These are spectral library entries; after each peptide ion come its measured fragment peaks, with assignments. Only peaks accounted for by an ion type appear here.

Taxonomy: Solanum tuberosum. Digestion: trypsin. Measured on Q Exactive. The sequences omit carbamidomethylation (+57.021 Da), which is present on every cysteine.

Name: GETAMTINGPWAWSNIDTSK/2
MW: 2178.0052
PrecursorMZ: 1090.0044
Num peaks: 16
288.118 1 b3
335.191 2 y3
341.144 3 b4-H2O
450.220 5 y4
563.300 1 y5
573.232 5 b6-H2O
591.250 1 b6
660.308 1 y6-NH3
677.346 6 y6
686.319 3 b7-H2O
764.376 21 y7
950.456 35 y8
1021.486 21 y9
1304.619 48 y11
1361.651 61 y12
1475.683 100 y13
Confidence: probable

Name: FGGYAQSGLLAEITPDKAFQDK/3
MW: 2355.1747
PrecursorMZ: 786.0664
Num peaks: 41
205.097 2 b2
258.144 1 int. SGL
262.117 6 b3
278.112 2 int. GGY
314.170 1 int. LAE
341.180 3 int. PDK
349.149 3 int. GGYA
373.172 1 y3-NH3
386.202 1 int. QSGL
390.196 1 y3
397.186 10 a4
425.179 2 b4
468.222 4 a5
474.741 4 y8 2+
496.218 2 b5
525.264 2 y9 2+
537.266 5 y4
559.284 2 int. PDKAF
608.301 7 y5
646.329 4 y11 2+
681.847 11 y12 2+
687.341 3 int. PDKAFQ
736.395 16 y6
738.387 12 y13 2+
823.441 23 y15 2+
858.445 9 y16-NH3 2+
863.401 6 b9-H2O
866.958 43 y16 2+
922.473 34 y17-NH3 2+
930.985 29 y17 2+
948.476 100 y8
966.501 49 y18 2+
1031.509 9 y9-H2O
1049.524 87 y9
1076.546 13 y20 2+
1105.056 21 y21 2+
1162.608 58 y10
1194.575 13 b12
1291.650 66 y11
1362.684 100 y12
1475.775 51 y13
Confidence: confident

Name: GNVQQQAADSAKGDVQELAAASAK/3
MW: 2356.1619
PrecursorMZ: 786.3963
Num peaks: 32
172.071 4 b2
228.134 1 int. VQ
243.145 1 a3
254.115 1 b3-NH3
257.124 2 int. QQ
271.139 4 b3
305.181 3 y3
376.218 4 y4
382.171 3 b4-NH3
399.197 2 b4
447.255 5 y5
510.228 5 b5-NH3
518.292 7 y6
527.259 2 b5
631.378 12 y7
644.342 7 y13 2+
723.380 9 y15 2+
760.423 19 y8
780.897 7 y16 2+
816.418 27 y17 2+
851.929 62 y18 2+
888.482 12 y9
907.453 54 y19-NH3 2+
915.966 59 y19 2+
971.477 84 y20-NH3 2+
979.994 61 y20 2+
987.548 10 y10
1035.509 69 y21-NH3 2+
1044.020 39 y21 2+
1159.593 100 y12
1287.677 22 y13
1445.757 20 y15
Confidence: confident

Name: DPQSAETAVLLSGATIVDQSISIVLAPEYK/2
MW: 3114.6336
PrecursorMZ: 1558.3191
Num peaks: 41
481.202 1 b5-H2O
513.228 1 int. PQSAE
536.269 16 y4
607.305 7 y5
628.254 3 b6
711.286 1 b7-H2O
720.389 8 y6
729.300 3 b7
782.328 6 b8-H2O
800.337 9 b8
819.457 11 y7
881.394 4 b9-H2O
899.406 22 b9
932.539 2 y8
994.478 3 b10-H2O
1012.490 22 b10
1019.573 9 y9
1107.563 3 b11-H2O
1125.575 22 b11
1132.658 3 y10
1194.597 4 b12-H2O
1212.606 12 b12
1219.687 6 y11
1251.621 4 b13-H2O
1340.663 9 b14
1347.746 8 y12
1423.702 6 b15-H2O
1441.713 5 b15
1462.773 19 y13
1536.785 12 b16-H2O
1561.840 37 y14
1653.863 7 b17
1674.923 17 y15
1775.972 33 y16
1904.029 64 y18
1991.059 100 y19
2104.147 64 y20
2217.234 79 y21
2316.302 36 y22
2387.338 15 y23
2580.369 35 b26
Confidence: confident

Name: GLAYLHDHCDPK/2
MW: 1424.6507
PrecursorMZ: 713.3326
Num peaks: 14
147.112 1 y1
171.112 2 b2
226.155 2 y2-H2O
242.149 4 b3
244.165 15 y2
377.217 2 a4
405.213 2 b4
413.123 3 int. DHC
519.222 2 y4
528.150 4 int. DHCD
656.276 7 y5
908.363 24 y7
1021.450 15 y8
1182.498 100 b10
Confidence: confident